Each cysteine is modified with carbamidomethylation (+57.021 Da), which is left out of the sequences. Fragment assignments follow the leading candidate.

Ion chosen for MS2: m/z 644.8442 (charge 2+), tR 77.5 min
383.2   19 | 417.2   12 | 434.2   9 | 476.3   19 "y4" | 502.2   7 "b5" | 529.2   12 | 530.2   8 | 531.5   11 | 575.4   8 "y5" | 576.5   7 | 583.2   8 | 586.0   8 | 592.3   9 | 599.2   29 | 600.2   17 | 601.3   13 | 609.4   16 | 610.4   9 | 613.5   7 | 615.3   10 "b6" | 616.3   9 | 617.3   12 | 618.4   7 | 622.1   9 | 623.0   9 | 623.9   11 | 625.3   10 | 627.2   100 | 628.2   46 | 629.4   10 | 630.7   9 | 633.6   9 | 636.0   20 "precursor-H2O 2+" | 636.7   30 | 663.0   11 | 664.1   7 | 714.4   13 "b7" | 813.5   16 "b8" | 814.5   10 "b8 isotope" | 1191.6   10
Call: (+27.99)-AAMEALVVEVTK
Assignment confidence: 30%
Next best: something else - 70%
Precursor neutral mass: 1287.674 Da

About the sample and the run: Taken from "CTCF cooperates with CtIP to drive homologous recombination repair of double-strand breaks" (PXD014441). The sample was prepared from Homo sapiens. The sample: strain: HEK293T; material: cells; genotype: transient expression of SFB-tagged CTCF; treatment: untreated; dose: 0 Gy; extract: SFB tandem affinity pull-down (streptavidin, S-protein), in-gel trypsin digest. enzyme=trypsin. MS/MS on Orbitrap Fusion Lumos, fragmentation by CID. Fragment masses are of low resolution, good to about 0.5 m/z.